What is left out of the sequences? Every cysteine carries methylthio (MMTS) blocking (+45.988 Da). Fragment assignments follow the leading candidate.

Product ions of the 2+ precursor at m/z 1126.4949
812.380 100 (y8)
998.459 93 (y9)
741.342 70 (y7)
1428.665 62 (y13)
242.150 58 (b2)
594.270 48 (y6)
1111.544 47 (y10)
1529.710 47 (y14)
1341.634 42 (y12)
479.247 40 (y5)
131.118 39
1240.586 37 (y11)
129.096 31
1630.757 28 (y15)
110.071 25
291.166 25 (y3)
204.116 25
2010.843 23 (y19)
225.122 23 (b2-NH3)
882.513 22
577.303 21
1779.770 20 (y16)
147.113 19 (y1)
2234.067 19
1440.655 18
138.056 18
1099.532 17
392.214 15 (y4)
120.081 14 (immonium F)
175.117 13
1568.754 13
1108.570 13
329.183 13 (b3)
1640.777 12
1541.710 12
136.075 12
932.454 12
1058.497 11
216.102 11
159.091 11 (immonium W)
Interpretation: IQSGSCTTSTELWAFDSTSGK
Certainty: 0.99
Precursor error: -0.9 ppm
Share of listed intensity explained: 71%
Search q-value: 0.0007
Peptide ends: one end was not made by the enzyme
Stretches of unproven order: I1-Q2, G4-S5, S19-G20

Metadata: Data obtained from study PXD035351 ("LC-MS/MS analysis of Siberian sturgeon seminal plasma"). Sample from Acipenser baerii. Sample conditions: material: seminal plasma; treatment: LH-RH injection. Enzymatic digestion was performed using trypsin. Instrument = Orbitrap Exploris 480.